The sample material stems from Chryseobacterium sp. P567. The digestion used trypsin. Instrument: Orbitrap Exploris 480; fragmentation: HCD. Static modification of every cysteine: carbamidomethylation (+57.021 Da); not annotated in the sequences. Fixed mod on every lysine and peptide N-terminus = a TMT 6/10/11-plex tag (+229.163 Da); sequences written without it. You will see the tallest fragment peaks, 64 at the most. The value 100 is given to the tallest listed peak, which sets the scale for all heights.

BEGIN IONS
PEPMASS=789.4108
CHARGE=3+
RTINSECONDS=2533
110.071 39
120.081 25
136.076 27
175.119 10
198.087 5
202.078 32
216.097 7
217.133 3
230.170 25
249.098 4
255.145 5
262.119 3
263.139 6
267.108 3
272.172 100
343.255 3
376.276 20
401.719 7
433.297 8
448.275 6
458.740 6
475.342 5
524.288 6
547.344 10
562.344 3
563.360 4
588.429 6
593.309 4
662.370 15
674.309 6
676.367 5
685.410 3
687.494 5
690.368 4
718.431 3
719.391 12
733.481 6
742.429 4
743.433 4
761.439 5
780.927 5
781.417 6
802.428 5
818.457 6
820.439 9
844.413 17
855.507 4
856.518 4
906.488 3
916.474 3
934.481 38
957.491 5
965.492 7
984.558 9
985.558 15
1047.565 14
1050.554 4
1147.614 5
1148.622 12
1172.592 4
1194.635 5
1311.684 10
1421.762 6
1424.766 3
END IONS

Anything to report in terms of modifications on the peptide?
No modifications to list.

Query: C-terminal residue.
The residue is arginine (R).

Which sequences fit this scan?
1) FAVDGTNIFNTIGITEGDPR (near certain)

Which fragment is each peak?
F immonium 120.081; y1 175.119; int. TN-18 198.087; int. TN 216.097; whole tag 230.170; y2-17 255.145; int. FN 262.119; y2 272.172; b2 448.275; b3 547.344; b4 662.370; y6 674.309; b5 719.391; b6-18 802.428; b6 820.439; y8 844.413; a7 906.488; b7-18 916.474; b7 934.481; y9 957.491; b8 1047.565; y11 1172.592; b9 1194.635

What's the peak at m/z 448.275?
Peak m/z 448.275 -> b2: the first 2 residues (FA), charge 1+.

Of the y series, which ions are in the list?
y1, y2, y6, y8, y9 and y11.

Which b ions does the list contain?
b2, b3, b4, b5, b6, b7, b8 and b9.

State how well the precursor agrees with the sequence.
m/z (calc) = 789.4112; error = -0.5 ppm.